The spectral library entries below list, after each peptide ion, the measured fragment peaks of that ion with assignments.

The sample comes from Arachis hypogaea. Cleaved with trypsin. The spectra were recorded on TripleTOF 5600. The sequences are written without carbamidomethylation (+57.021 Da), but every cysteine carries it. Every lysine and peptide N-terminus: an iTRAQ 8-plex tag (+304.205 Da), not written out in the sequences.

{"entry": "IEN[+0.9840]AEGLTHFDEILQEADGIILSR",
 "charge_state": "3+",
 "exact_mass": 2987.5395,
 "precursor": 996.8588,
 "peakList": [[110.0696,0.43,"immonium H"],[141.1003,0.40],[143.1022,0.38],[145.1052,0.31],[147.1106,0.40],[159.1009,0.31],[166.0979,0.28],[175.1173,0.34,"y1"],[191.1089,0.41],[201.1821,0.52],[213.0849,0.28],[215.1242,0.28],[219.1938,0.28],[243.1323,0.27],[244.0903,0.28,"ADG internal"],[255.0904,0.93],[257.0921,0.28],[259.0941,0.65],[284.1331,0.28],[305.2092,0.28,"cleaved tag"],[330.1226,0.26],[346.1427,0.24],[358.1928,0.27],[361.1841,0.25],[383.1674,0.31],[401.1957,0.37],[418.2892,0.62,"b1"],[420.2097,0.22],[451.3198,0.65],[547.3386,0.50,"b2"],[583.3639,0.22],[589.3593,0.43],[628.3248,0.23],[658.4216,1.00,"y6"],[658.4528,0.28],[662.3386,0.25],[662.3633,0.74,"b3"],[695.3633,0.23],[717.3896,0.26],[733.4181,0.24],[749.3814,0.26],[831.3957,0.40,"b12^2"],[834.4241,0.25],[844.4839,0.47,"y8"],[861.4511,0.40],[862.4082,0.22],[887.9351,0.32,"b13^2"],[919.4306,0.22],[919.4836,0.28,"b6"],[961.4946,0.31],[973.5558,0.40],[974.5250,0.32],[1000.4571,0.23],[1032.5265,0.37,"b7"],[1037.5974,0.38],[1101.6099,0.31,"y10"],[1115.6089,0.28,"b8-H2O"],[1132.5199,0.25],[1133.5931,0.28,"b8"],[1133.6417,0.25],[1207.6385,0.27],[1214.6622,0.43,"y11"],[1214.7010,0.31],[1532.7550,0.47,"b11"]]}
ID confidence: 0.95

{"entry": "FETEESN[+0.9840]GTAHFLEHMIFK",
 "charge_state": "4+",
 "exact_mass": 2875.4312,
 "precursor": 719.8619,
 "peakList": [[102.0558,0.25],[110.0717,1.00,"immonium H"],[136.0726,0.13],[141.0961,0.18],[143.1031,0.18],[145.1060,0.16],[147.1087,0.13],[159.0954,0.13],[201.1833,0.46],[203.1853,0.15],[205.1898,0.19],[213.0857,0.17],[219.1915,0.45],[221.1912,0.12],[255.0867,0.22],[257.1470,0.14],[259.0936,0.16],[285.1394,0.13],[305.2113,0.24],[418.2853,0.21],[418.3032,0.12],[440.2873,0.13],[451.3177,0.50,"y1"],[452.2733,0.44,"b1"],[452.2908,0.27],[511.2318,0.14],[532.3143,0.11],[532.3388,0.22],[533.3332,0.23],[553.3122,0.14,"a2"],[581.3048,0.12],[581.3207,0.40,"b2"],[598.3642,0.32],[598.3881,0.63,"y2"],[664.3468,0.25,"b3-H2O"],[682.3543,0.13,"b3"],[682.3784,0.16],[711.4601,0.37,"y3"],[711.4838,0.11],[713.3701,0.12],[744.3651,0.12],[767.3904,0.13],[783.4190,0.15],[811.3992,0.27,"b4"],[811.4290,0.19],[828.3632,0.12,"b12^2"],[842.4872,0.14,"y4"],[843.5198,0.14],[894.5140,0.11],[940.4225,0.19,"b14-H2O^2"],[940.4481,0.24,"b5"],[949.4263,0.16,"b14^2"],[958.4237,0.12],[979.5590,0.16,"y5"],[998.4854,0.11],[1142.4991,0.19,"b7"],[1142.5481,0.14],[1199.5199,0.16,"b8"],[1300.5842,0.13,"b9"],[1354.6157,0.12],[1371.5940,0.13,"b10"],[1371.6746,0.13],[1505.7983,0.11,"y9"],[1508.6552,0.19,"b11"]]}
ID confidence: 0.98